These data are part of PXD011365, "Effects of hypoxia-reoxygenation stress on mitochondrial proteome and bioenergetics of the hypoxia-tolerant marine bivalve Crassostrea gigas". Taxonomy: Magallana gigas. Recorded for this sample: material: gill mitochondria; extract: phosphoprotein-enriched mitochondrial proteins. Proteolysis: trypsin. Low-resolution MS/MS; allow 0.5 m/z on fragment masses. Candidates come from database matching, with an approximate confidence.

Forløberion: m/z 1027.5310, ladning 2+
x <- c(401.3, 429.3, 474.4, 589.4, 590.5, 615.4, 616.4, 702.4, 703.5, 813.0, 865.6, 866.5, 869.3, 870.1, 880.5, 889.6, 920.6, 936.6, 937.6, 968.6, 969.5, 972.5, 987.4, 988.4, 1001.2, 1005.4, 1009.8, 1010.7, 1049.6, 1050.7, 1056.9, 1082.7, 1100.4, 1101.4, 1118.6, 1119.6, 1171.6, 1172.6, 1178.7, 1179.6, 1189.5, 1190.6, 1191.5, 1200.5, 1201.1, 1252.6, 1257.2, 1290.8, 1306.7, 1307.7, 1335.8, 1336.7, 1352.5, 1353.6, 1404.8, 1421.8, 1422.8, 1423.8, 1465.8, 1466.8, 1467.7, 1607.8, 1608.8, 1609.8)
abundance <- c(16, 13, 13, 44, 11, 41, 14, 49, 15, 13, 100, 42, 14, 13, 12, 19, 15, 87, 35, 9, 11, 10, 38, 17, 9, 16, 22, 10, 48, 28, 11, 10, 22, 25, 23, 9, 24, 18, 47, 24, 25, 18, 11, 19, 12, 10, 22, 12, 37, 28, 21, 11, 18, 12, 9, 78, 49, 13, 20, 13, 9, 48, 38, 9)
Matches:
1. EFGLWDQELAYIDTLLK, 0.99
Mass error: +3.2 ppm
Explained intensity: 74%
Backbone bonds with an ion: 11 of 16
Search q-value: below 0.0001
Neutral mass: 2053.047 Da
Order not fixed by the main ion series: E1-F2, G3-L4, T14-K17
Assigned peaks: {"429.3": "b4-H2O", "474.4": "y4", "589.4": "y5", "590.5": "y5 isotope", "615.4": "b5-H2O", "616.4": "b5-H2O isotope", "702.4": "y6", "703.5": "y6 isotope", "865.6": "y7", "866.5": "y7 isotope", "889.6": "y15 2+", "936.6": "y8", "937.6": "y8 isotope", "987.4": "b8-H2O", "1005.4": "b8", "1049.6": "y9", "1050.7": "y9 isotope", "1118.6": "b9", "1119.6": "b9 isotope", "1171.6": "b10-H2O", "1178.7": "y10", "1179.6": "y10 isotope", "1189.5": "b10", "1190.6": "b10 isotope", "1306.7": "y11", "1307.7": "y11 isotope", "1352.5": "b11", "1353.6": "b11 isotope", "1404.8": "y12-NH3", "1421.8": "y12", "1422.8": "y12 isotope", "1465.8": "b12", "1466.8": "b12 isotope", "1607.8": "y13", "1608.8": "y13 isotope"}